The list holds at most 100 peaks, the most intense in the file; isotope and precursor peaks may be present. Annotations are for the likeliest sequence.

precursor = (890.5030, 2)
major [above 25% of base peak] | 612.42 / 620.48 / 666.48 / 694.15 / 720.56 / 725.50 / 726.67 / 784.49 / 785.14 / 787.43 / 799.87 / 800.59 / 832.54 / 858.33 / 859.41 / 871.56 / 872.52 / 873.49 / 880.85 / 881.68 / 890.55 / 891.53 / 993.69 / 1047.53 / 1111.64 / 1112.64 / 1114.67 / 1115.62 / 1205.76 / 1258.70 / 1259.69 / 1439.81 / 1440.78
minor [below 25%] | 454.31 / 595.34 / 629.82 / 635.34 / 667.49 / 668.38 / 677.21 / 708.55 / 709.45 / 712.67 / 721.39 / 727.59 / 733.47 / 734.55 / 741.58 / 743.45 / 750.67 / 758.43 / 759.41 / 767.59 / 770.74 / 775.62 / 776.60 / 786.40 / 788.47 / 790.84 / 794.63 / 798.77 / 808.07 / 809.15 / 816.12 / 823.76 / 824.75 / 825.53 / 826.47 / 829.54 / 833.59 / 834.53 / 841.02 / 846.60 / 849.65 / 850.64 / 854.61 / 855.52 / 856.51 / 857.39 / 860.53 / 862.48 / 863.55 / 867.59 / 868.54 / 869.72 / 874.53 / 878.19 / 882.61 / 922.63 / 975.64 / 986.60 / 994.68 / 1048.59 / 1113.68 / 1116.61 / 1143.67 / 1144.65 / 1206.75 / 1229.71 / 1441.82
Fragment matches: 787.43: y6; 858.33: y7; 986.60: y8; 1114.67: y9; 1229.71: y10; 1439.81: y12; 720.56: y12++; 784.49: y13++; 841.02: y14++; 666.48: b6; 794.63: b7; 922.63: b8; 993.69: b9; 1205.76: b11; 726.67: b13++; 975.64: b9-H2O; 881.68: parent-H2O++; 667.49: b6 isotope; 788.47: y6 isotope; 859.41: y7 isotope; 994.68: b9 isotope; 1115.62: y9 isotope; 1206.75: b11 isotope; 1440.78: y12 isotope
Peptide: VIKPIDKKAPDFVFY (0.99)
Modified residues: none | Molecular formula: C88H134N18O21 | Monoisotopic mass: 1778.9971 Da | Precursor mass error: -3.2 ppm | Bond coverage: 10 of 14 | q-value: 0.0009 | Observed mass: 1778.991 Da | Residues whose order the peaks leave open: P4-I5, P10-D11, F12-V13, F14-Y15

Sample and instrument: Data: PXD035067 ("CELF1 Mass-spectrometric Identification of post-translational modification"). Species sampled: Homo sapiens. Sample conditions: strain: MCF-10A; material: cells, GFP-CELF1 immunoprecipitate gel band; genotype: overexpression of GFP-tagged wild-type CELF1; extract: chymotrypsin digest. Proteins were subjected to digestion with chymotrypsin. Instrument used: Orbitrap Fusion Lumos. Fragmentation used: CID. Fragments were measured at unit resolution, so match them within 0.5 m/z.